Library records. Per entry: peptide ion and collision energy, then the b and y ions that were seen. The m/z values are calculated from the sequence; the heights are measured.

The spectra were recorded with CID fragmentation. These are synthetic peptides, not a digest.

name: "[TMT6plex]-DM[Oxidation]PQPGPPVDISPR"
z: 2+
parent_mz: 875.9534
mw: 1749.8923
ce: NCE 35
mz: [345.197, 472.288, 492.233, 717.344, 1034.563, 1259.674, 1279.619, 1406.710]
intensity: [27, 100, 9, 27, 55, 36, 55, 9]
label: ["b1", "y4", "b2", "b4", "y10", "y12", "b10", "y13"]

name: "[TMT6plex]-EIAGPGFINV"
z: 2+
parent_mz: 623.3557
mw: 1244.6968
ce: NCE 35
mz: [232.129, 345.213, 359.213, 472.297, 492.282, 543.334, 549.303, 600.355, 646.356, 703.377, 754.430, 774.414, 887.499, 901.498, 1014.582, 1128.625]
intensity: [31, 26, 4, 20, 4, 51, 1, 35, 17, 40, 8, 13, 3, 78, 100, 1]
label: ["y2", "y3", "b1", "b2", "y4", "b3", "y5", "b4", "y6", "y7", "b6", "y8", "y9", "b7", "b8", "b9"]

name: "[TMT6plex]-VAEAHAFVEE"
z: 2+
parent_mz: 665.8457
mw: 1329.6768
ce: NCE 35
mz: [277.103, 329.239, 369.211, 376.171, 400.276, 404.729, 478.264, 523.240, 527.798, 529.318, 592.319, 594.277, 600.355, 731.336, 737.414, 802.373, 808.451, 955.520, 1054.588]
intensity: [2, 1, 39, 3, 1, 80, 100, 3, 83, 15, 99, 3, 17, 2, 17, 4, 18, 7, 3]
label: ["y2", "b1", "b5^2+", "y3", "b2", "b6^2+", "b7^2+", "y4", "b8^2+", "b3", "b9^2+", "y5", "b4", "y6", "b5", "y7", "b6", "b7", "b8"]

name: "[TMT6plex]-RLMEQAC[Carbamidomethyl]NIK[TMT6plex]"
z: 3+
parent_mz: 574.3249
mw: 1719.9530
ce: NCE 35
mz: [193.639, 250.181, 302.205, 315.702, 376.276, 380.223, 382.220, 386.271, 417.739, 444.252, 479.771, 489.360, 499.355, 546.289, 559.786, 603.403, 616.807, 630.396, 673.350, 759.438, 763.433, 834.471, 887.497, 958.534, 962.529, 1091.572, 1118.565, 1232.608, 1345.692]
intensity: [3, 1, 6, 3, 100, 49, 6, 6, 3, 50, 32, 49, 5, 36, 61, 65, 100, 5, 40, 7, 28, 14, 8, 9, 11, 1, 1, 3, 1]
label: ["b1^2+", "b2^2+", "y3^2+", "b3^2+", "y1", "b4^2+", "y4^2+", "b1", "y5^2+", "b5^2+", "b6^2+", "y2", "b2", "y7^2+", "b7^2+", "y3", "b8^2+", "b3", "b9^2+", "b4", "y4", "y5", "b5", "b6", "y6", "y7", "b7", "b8", "b9"]

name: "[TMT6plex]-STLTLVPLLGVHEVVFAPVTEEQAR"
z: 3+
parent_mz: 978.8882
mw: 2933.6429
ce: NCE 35
mz: [374.215, 416.712, 465.238, 500.757, 503.257, 531.334, 574.291, 623.825, 632.300, 673.359, 730.956, 733.348, 745.466, 795.477, 806.410, 832.416, 844.534, 855.944, 884.455, 894.545, 929.469, 940.997, 941.587, 968.079, 997.539, 1000.506, 1003.598, 1046.065, 1052.124, 1054.671, 1095.599, 1101.659, 1147.574, 1152.182, 1167.755, 1202.665, 1216.704, 1224.776, 1246.643, 1281.225, 1309.731, 1323.845, 1345.711, 1380.773, 1474.754, 1611.812, 1767.902]
intensity: [1, 1, 3, 1, 2, 2, 2, 1, 4, 2, 18, 6, 14, 84, 12, 4, 100, 4, 5, 78, 60, 5, 5, 8, 2, 30, 26, 11, 1, 7, 3, 2, 46, 3, 8, 2, 2, 6, 32, 3, 3, 18, 20, 5, 14, 5, 1]
label: ["y3", "y7^2+", "y8^2+", "y9^2+", "y4", "b3", "y10^2+", "y11^2+", "y5", "y12^2+", "b12^2+", "y6", "b5", "b13^2+", "y14^2+", "y7", "b6", "y15^2+", "y16^2+", "b15^2+", "y8", "y17^2+", "b7", "b16^2+", "y18^2+", "y9", "b17^2+", "y19^2+", "b18^2+", "b8", "y20^2+", "b19^2+", "y10", "b20^2+", "b9", "y22^2+", "b21^2+", "b10", "y11", "b22^2+", "y24^2+", "b11", "y12", "b24^2+", "y13", "y14", "y16"]

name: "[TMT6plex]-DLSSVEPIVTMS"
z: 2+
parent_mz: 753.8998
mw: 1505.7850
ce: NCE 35
mz: [237.090, 338.138, 345.197, 437.206, 545.313, 632.345, 647.343, 731.414, 776.386, 860.456, 962.486, 1070.593, 1169.661, 1270.709]
intensity: [5, 29, 5, 13, 5, 5, 53, 71, 32, 100, 5, 18, 45, 8]
label: ["y2", "y3", "b1", "y4", "b3", "b4", "y6", "b5", "y7", "b6", "y9", "b8", "b9", "b10"]

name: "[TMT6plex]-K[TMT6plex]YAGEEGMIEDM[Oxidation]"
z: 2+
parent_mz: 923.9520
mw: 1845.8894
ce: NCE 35
mz: [523.207, 568.821, 587.428, 597.332, 662.852, 719.394, 750.491, 783.916, 821.529, 841.429, 878.550, 1007.593, 1136.635, 1193.657, 1324.697, 1437.781, 1566.824]
intensity: [1, 9, 4, 11, 22, 18, 2, 37, 4, 100, 1, 5, 6, 2, 7, 6, 2]
label: ["y4", "b6^2+", "b1", "b7^2+", "b8^2+", "b9^2+", "b2", "b10^2+", "b3", "b11^2+", "b4", "b5", "b6", "b7", "b8", "b9", "b10"]

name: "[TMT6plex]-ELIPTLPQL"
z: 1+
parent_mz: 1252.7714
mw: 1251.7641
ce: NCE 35
mz: [357.213, 359.213, 470.297, 472.297, 585.381, 668.398, 682.434, 781.482, 783.481, 894.566, 896.565, 993.618, 1121.677]
intensity: [2, 3, 1, 21, 77, 16, 2, 3, 20, 1, 100, 1, 11]
label: ["y3", "b1", "y4", "b2", "b3", "y6", "b4", "y7", "b5", "y8", "b6", "b7", "b8"]

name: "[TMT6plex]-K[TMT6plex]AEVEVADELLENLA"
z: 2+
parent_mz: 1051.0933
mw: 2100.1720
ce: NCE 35
mz: [587.428, 593.366, 650.879, 658.465, 715.401, 771.943, 787.508, 828.485, 886.576, 893.006, 950.027, 1006.569, 1015.619, 1114.687, 1185.724, 1300.751, 1429.794, 1542.878, 1655.962, 1785.005]
intensity: [3, 6, 43, 2, 57, 67, 5, 40, 5, 67, 100, 66, 9, 11, 9, 16, 8, 10, 5, 3]
label: ["b1", "b7^2+", "b8^2+", "b2", "b9^2+", "b10^2+", "b3", "b11^2+", "b4", "b12^2+", "b13^2+", "b14^2+", "b5", "b6", "b7", "b8", "b9", "b10", "b11", "b12"]